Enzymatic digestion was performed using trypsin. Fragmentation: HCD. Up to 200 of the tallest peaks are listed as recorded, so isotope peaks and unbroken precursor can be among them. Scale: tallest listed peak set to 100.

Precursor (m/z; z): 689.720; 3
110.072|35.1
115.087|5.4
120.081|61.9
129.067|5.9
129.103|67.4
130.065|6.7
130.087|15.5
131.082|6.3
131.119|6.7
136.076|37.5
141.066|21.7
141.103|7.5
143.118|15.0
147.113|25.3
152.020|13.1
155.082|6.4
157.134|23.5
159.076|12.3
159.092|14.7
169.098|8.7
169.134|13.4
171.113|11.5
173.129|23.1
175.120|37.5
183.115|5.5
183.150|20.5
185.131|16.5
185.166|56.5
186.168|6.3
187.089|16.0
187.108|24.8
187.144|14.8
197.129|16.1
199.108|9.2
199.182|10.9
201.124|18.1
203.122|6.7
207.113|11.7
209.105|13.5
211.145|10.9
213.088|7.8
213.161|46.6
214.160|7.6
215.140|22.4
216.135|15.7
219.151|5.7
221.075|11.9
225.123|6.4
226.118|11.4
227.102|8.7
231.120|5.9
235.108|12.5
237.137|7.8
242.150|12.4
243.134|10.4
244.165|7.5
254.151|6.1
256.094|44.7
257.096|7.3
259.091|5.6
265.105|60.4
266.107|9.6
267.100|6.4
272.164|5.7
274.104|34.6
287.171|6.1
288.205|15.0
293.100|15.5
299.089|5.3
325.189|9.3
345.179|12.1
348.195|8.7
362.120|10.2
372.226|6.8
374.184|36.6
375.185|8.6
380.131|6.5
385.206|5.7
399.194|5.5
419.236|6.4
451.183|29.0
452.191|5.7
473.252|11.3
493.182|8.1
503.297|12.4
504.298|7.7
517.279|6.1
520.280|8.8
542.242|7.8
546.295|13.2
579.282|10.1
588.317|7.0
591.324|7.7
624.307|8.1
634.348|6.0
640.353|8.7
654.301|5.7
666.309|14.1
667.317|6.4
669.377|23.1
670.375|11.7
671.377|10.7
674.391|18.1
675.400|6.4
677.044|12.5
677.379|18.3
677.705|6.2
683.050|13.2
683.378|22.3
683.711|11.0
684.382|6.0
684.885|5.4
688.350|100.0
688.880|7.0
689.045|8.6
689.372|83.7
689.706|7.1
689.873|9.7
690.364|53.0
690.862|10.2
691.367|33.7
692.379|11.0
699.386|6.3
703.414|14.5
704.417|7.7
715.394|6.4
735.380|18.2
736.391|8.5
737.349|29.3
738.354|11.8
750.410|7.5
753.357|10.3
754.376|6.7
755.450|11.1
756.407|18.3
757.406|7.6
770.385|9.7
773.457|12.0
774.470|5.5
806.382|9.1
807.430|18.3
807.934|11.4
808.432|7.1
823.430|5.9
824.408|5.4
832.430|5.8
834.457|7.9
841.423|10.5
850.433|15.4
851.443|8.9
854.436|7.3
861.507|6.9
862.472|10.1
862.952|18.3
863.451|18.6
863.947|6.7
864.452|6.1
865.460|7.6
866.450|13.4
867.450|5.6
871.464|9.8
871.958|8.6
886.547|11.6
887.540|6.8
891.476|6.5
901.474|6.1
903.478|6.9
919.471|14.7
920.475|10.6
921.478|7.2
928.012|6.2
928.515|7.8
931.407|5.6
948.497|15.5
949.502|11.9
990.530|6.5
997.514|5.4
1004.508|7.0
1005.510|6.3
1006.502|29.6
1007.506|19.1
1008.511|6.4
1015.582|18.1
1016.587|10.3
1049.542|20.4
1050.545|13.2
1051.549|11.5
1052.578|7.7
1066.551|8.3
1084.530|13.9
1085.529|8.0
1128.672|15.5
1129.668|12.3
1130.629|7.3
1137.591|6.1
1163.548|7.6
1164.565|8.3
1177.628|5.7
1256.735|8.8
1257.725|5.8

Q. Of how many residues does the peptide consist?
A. 17 residues in total.

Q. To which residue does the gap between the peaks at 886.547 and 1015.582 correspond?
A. For a gap of 129.035, the match is glutamate (E), with residue mass 129.043.

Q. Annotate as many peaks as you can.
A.
  185.17 a2
  213.16 b2
  175.12 y1
  863.45 y14-NH3++ M+1
  862.95 y14-NH3++
  807.43 y13++
  674.39 y5
  1015.58 y8
  1128.67 y9
  288.21 y2
  546.30 y4
  1129.67 y9 M+1
  773.46 y6
  886.55 y7
  807.93 y13++ M+1
  755.45 y6-H2O
  1016.59 y8 M+1
  862.47 y14-H2O++
  871.46 y14++
  1256.74 y10
  871.96 y14++ M+1
  928.52 y15++ M+1
  1052.58 b9
  750.41 y12++
  808.43 y13++ M+2
  863.95 y14-NH3++ M+2
  186.17 a2 M+1
  928.01 y15++
  864.45 y14-NH3++ M+3

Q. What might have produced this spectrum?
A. VLIQNNEQLELVKEEIR, probability 99%

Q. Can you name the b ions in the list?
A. b2 and b9.